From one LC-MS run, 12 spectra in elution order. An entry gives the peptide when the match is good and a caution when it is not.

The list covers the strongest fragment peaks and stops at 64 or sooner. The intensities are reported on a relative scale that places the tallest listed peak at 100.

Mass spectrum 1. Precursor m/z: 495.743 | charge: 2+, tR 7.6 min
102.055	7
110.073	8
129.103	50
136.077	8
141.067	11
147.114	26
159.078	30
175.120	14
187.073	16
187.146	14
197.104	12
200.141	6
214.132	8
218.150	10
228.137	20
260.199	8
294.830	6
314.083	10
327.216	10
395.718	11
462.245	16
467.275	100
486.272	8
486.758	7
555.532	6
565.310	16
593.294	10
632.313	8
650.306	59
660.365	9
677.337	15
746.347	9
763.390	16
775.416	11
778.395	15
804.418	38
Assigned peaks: y1 = 147.114; y6 = 660.365; y8 = 804.418; b2 = 187.073; y1-H2O = 129.103; a2 = 159.078; Imm-E = 102.055
Peptide: GEGSLEAAEK
Chance of being right: 0.90
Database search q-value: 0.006
Residues whose order the peaks leave open: G1-E2, G3-S4, L5-E9

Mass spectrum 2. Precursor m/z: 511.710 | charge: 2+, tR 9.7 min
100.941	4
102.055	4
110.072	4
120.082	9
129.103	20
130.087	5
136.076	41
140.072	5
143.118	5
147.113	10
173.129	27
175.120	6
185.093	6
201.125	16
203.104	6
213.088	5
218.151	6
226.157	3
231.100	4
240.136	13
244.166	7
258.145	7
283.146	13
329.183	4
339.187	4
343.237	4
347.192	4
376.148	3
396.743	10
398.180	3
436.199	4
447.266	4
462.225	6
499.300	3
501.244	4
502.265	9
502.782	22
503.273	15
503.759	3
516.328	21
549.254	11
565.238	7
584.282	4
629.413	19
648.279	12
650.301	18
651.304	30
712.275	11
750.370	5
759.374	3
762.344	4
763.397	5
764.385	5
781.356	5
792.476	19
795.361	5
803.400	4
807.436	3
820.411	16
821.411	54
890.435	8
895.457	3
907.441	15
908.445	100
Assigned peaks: y1 = 175.120; y4 = 436.199; y5 = 565.238; y6 = 712.275; y5-CH4SO = 501.244; y6-CH4SO = 648.279; a2 = 283.146; Imm-E = 102.055; Imm-F = 120.082; Imm-Y = 136.076
Peptide: YFM[Oxidation]EGM[Oxidation]GR
Chance of being right: 0.90
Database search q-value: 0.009
Residues whose order the peaks leave open: Y1-F2, G5-G7
Likely co-fragmented peptide: ISGLTSDEAK/2 at m/z 510.77, with y1 = 147.113; b2 = 201.125; y2 = 218.151; b3 = 258.145; y3 = 347.192; y5 = 549.254; y6 = 650.301; y8 = 820.411; y9 = 907.441

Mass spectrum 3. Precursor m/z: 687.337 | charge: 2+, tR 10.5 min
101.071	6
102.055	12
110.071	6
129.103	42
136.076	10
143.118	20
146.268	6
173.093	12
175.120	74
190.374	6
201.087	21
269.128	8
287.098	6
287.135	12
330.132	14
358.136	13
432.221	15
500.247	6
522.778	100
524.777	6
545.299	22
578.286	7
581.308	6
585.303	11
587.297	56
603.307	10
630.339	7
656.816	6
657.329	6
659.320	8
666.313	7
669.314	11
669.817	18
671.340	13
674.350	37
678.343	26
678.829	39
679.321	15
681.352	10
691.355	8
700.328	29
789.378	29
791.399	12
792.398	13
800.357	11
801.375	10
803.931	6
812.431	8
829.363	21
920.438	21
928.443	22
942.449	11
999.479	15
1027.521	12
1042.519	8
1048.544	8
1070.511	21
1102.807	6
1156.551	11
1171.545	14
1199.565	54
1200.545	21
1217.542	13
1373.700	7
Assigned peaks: y1 = 175.120; y4 = 432.221; y5 = 545.299; y6 = 674.350; y7 = 789.378; y9^2 = 522.778; y10^2 = 587.297; b2 = 201.087; b3 = 330.132; b5 = 585.303; b6 = 700.328; b7 = 829.363; b8 = 942.449; b9 = 999.479; b9^2 = 500.247; b10 = 1070.511; b11 = 1199.565; y2-NH3 = 287.135; y6-NH3 = 657.329; y8-NH3 = 928.443; y9-NH3 = 1027.521; y10-NH3 = 1156.551; y10-H2O^2 = 578.286; a2 = 173.093; a7 = 801.375; a10 = 1042.519; p-H2O^2 = 678.343; p-NH3^2 = 678.829; Imm-E = 102.055
Peptide: AEEVRDELGAER
Chance of being right: 0.99
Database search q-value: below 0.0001
Residues whose order the peaks leave open: A1-E2, V4-R5

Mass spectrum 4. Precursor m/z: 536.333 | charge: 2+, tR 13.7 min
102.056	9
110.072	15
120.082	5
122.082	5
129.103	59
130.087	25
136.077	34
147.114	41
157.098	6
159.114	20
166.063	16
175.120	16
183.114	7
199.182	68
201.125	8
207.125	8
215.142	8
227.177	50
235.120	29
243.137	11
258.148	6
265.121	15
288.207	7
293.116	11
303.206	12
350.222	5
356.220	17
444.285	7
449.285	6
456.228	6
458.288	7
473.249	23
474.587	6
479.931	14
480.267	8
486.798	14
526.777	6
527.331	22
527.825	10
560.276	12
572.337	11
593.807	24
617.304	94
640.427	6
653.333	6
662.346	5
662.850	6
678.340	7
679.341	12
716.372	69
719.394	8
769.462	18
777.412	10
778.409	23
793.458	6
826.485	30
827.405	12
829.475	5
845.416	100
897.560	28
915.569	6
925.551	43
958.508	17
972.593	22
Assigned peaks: y1 = 147.114; y3 = 303.206; y8 = 915.569; y8^2 = 458.288; y9 = 972.593; y9^2 = 486.798; b2 = 157.098; b3 = 258.148; b5 = 527.331; b6 = 640.427; b7 = 769.462; b8 = 826.485; b9 = 925.551; y1-NH3 = 130.087; y8-H2O = 897.560; y8-H2O^2 = 449.285; a2 = 129.103; p-NH3^2 = 527.825; Imm-E = 102.056
Peptide: VGTIRIEGVK
Chance of being right: 0.99
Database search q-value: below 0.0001
Residues whose order the peaks leave open: I4-R5
Likely co-fragmented peptide: LLEVGSPNSR/2 at m/z 536.30, with y1 = 175.120; b2 = 227.177; b3 = 356.220; y4 = 473.249; y6 = 617.304; y7 = 716.372; y8 = 845.416; y9 = 958.508

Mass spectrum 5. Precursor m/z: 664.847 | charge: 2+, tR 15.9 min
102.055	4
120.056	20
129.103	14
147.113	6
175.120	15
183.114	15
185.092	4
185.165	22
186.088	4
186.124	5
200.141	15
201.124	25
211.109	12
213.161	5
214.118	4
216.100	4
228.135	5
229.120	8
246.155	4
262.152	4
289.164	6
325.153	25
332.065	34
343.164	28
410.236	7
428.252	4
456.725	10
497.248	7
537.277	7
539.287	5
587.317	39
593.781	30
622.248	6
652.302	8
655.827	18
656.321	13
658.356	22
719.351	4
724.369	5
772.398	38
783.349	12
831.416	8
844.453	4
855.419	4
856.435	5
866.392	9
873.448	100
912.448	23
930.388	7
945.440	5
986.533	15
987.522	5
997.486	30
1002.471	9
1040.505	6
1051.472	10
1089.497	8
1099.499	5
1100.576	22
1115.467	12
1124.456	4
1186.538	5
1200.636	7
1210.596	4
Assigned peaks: y1 = 175.120; y2 = 262.152; y5 = 587.317; y6 = 658.356; y7 = 772.398; y8 = 873.448; y9 = 986.533; y10 = 1100.576; b2 = 229.120; b3 = 343.164; b2-H2O = 211.109; b3-H2O = 325.153; b5-H2O = 539.287; b7-H2O = 724.369; a1 = 102.055; a2 = 201.124; internal-NA = 186.088; internal-VN-CO = 186.124; internal-NI-CO = 200.141; internal-VN = 214.118; internal-TN = 216.100; internal-NI = 228.135; internal-VNIT = 428.252
Peptide: EVNITNAPEVSR
Chance of being right: 0.99
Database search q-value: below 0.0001
Residues whose order the peaks leave open: E1-V2, P8-V10

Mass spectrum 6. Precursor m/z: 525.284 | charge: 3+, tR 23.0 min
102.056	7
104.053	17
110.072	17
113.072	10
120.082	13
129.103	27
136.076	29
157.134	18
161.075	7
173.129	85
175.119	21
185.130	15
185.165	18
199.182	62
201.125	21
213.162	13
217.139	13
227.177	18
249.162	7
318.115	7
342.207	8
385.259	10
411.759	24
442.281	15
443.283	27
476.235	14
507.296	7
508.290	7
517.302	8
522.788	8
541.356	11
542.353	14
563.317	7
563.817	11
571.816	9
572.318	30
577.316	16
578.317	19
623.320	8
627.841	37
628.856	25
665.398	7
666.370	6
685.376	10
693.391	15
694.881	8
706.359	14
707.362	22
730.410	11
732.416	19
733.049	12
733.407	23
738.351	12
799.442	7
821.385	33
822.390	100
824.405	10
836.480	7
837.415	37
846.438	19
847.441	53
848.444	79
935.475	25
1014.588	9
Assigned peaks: y1 = 175.119; y4 = 541.356; y8^2 = 522.788; y9^2 = 572.318; y10^2 = 628.856; y11^2 = 693.391; b3 = 318.115; y9-H2O^2 = 563.317; y9-NH3^2 = 563.817; a2 = 161.075; Imm-E = 102.056; Imm-M = 104.053
Peptide: GMEIVMKEDLPRR
Chance of being right: 0.90
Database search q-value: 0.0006
Residues whose order the peaks leave open: G1-M2, M6-D9, L10-R12

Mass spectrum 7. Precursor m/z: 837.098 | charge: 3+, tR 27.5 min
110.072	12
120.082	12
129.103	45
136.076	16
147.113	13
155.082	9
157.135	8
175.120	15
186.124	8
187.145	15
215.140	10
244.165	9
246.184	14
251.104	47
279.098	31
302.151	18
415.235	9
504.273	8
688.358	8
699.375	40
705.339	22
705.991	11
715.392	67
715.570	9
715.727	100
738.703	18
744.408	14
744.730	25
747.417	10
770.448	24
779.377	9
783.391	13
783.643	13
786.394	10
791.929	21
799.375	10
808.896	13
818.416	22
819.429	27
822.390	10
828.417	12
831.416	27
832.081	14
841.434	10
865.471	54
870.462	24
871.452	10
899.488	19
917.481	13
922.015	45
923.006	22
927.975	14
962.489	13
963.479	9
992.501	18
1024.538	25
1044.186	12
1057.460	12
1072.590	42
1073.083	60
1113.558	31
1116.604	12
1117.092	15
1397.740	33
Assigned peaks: y1 = 175.120; y3^2 = 186.124; y8 = 770.448; y9 = 899.488; y14 = 1397.740; y14^2 = 699.375; y16^2 = 791.929; y17^2 = 865.471; y18^2 = 922.015; y21^2 = 1072.590; y21^3 = 715.392; b2 = 279.098; a2 = 251.104; p-NH3^3 = 831.416; internal-PGF = 302.151; internal-PGFL = 415.235; Imm-F = 120.082; Imm-Y = 136.076; y21^3 isotope = 715.727; y21^2 isotope = 1073.083
Peptide: DYSPGFLFGKPGSEKEGAGTLPVR
Chance of being right: 0.90
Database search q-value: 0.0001
Residues whose order the peaks leave open: D1-Y2, P4-F6, G9-K10, P11-K15, G17-L21, P22-V23

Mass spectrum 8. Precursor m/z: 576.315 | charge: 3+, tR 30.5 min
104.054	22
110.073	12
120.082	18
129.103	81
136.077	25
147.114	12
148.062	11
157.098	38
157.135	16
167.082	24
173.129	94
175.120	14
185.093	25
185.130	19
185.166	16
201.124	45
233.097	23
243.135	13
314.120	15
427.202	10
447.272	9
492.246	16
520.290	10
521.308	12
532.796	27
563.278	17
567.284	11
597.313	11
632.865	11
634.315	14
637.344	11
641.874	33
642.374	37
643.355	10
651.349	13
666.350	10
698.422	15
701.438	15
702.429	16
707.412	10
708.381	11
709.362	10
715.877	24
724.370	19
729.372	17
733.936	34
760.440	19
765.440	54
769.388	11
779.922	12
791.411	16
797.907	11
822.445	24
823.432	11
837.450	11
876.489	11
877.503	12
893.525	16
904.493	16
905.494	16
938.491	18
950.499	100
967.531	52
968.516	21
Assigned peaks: y1 = 147.114; y4 = 521.308; y6 = 765.440; y7 = 893.525; y7^2 = 447.272; y10^2 = 641.874; y11^2 = 698.422; y12^2 = 733.936; y1-H2O = 129.103; y5-NH3 = 651.349; y6-CH4SO = 701.438; y7-NH3 = 876.489; y10-H2O^2 = 632.865; b3-H2O = 314.120; b4-H2O = 427.202; a2 = 233.097; Imm-M = 104.054; Imm-F = 120.082; y10^2 isotope = 642.374
Peptide: EMALELFKPFVM[Oxidation]KK
Chance of being right: 0.90
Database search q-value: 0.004
Residues whose order the peaks leave open: E1-M2, E5-F7, P9-F10, V11-K13

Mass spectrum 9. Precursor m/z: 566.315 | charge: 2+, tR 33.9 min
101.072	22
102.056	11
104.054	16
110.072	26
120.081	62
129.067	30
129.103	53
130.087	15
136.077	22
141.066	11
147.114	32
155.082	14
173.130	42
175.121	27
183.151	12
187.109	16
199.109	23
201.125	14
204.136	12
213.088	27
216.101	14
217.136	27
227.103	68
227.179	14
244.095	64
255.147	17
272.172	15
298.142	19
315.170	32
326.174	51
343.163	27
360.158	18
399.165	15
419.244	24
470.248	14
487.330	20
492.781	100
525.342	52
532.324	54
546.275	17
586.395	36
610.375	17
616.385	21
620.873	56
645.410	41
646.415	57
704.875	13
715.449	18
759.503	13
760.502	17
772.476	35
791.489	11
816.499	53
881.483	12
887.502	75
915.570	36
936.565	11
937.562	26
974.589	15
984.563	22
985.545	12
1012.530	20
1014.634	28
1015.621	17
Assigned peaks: y1 = 147.114; y4 = 487.330; y5 = 586.395; y6 = 772.476; y7 = 887.502; y8 = 984.563; y8^2 = 492.781; b3 = 360.158; y1-H2O = 129.103; y1-NH3 = 130.087; a2 = 217.136; Imm-Q = 101.072; Imm-F = 120.081
Peptide: FPDWVIQVK
Chance of being right: 0.99
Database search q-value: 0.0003
Residues whose order the peaks leave open: I6-V8
Likely co-fragmented peptide: AGDVIPEVVTVLAEKR/3 at m/z 566.00, with b2 = 129.067; y1 = 175.121; b3 = 244.095; b4 = 343.163; y5 = 616.385; y6 = 715.449; y7 = 816.499; y8 = 915.570; y9 = 1014.634

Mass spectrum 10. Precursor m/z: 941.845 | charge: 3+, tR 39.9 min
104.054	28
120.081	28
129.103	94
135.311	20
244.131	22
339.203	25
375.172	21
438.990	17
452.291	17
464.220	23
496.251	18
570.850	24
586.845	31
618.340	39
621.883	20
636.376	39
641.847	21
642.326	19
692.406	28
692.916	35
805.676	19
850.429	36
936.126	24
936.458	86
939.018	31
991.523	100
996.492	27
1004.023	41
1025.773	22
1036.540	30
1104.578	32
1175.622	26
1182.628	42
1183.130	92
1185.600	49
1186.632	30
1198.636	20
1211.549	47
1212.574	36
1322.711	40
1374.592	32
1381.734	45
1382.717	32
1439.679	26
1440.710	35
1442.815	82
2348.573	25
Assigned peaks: y9 = 991.523; y9^2 = 496.251; y10 = 1104.578; y13 = 1442.815; b3 = 244.131; b4 = 375.172; b12 = 1185.600; b13^2 = 641.847; b14 = 1381.734; a2 = 129.103; internal-PIQ = 339.203; internal-PIQL = 452.291; Imm-M = 104.054; Imm-F = 120.081
Peptide: GVSMIADRLGANPVPIQLPIGVEDSFK
Chance of being right: 0.60
Next best: other (0.40)

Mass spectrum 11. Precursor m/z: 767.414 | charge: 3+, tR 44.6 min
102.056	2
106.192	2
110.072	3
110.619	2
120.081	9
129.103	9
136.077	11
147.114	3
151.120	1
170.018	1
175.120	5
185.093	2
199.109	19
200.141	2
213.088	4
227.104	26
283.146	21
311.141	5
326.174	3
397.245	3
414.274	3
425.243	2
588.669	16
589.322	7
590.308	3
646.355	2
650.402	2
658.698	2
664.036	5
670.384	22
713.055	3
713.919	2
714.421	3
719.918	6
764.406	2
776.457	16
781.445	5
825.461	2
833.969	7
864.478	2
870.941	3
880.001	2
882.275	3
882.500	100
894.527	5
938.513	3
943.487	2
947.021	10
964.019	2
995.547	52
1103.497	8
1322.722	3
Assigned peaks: y1 = 175.120; y4 = 589.322; y11^2 = 670.384; y12^2 = 719.918; y13^2 = 776.457; y14^2 = 833.969; y15^2 = 882.500; y16^2 = 947.021; y17^2 = 995.547; y17^3 = 664.036; y18^3 = 713.055; b2 = 311.141; y11-NH3 = 1322.722; y14-NH3^2 = 825.461; y16-NH3^2 = 938.513; a2 = 283.146; internal-PD-CO = 185.093; internal-PE-CO = 199.109; internal-PD = 213.088; internal-PE = 227.104; internal-PDL = 326.174; internal-PDLV = 425.243; Imm-E = 102.056; Imm-F = 120.081; Imm-Y = 136.077
Peptide: YFPEPDLVPLVIGRDWVER
Chance of being right: 0.90
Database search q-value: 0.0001
Residues whose order the peaks leave open: P9-D15, W16-E18
Likely co-fragmented peptide: SGGERIDATTDPKGAVANLVEKVFQENIIMVHPAVK/5 at m/z 767.61, with y1 = 147.114; y4 = 414.274; y6 = 650.402; y7 = 781.445; y8 = 894.527; b11 = 1103.497

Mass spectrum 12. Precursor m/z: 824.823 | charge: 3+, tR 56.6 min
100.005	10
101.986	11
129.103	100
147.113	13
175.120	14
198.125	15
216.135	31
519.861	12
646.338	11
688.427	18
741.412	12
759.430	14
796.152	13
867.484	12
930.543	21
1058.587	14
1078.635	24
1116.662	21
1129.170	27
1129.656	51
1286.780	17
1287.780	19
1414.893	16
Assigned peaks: y1 = 147.113; y6 = 688.427; y8 = 930.543; y10 = 1116.662; y12 = 1286.780; y20^2 = 1078.635; y21^2 = 1129.170; b2 = 216.135; b6 = 646.338; b7 = 759.430; b10 = 1058.587; y1-H2O = 129.103; b2-H2O = 198.125; b7-H2O = 741.412; y12 isotope = 1287.780
Peptide: SKTSEIIEAVKGLSVLELSELVK
Chance of being right: 0.90
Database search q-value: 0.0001
Residues whose order the peaks leave open: S1-K2, S4-I6, E8-V10, G12-L13, S14-V15, L16-E17, L18-V22

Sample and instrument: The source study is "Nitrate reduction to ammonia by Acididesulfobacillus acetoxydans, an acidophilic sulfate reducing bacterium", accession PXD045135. Origin (species): Acididesulfobacillus acetoxydans. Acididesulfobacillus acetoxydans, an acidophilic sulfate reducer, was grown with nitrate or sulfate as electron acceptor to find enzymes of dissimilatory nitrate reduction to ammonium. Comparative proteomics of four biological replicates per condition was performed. Recorded for this sample: strain: DSM 29876; material: cells; medium: anoxic basal medium with glycerol and yeast extract; time: mid-exponential phase; treatment: nitrate as electron acceptor (20 mM nitrate). Digest: trypsin. Setup: Orbitrap Exploris 480, HCD.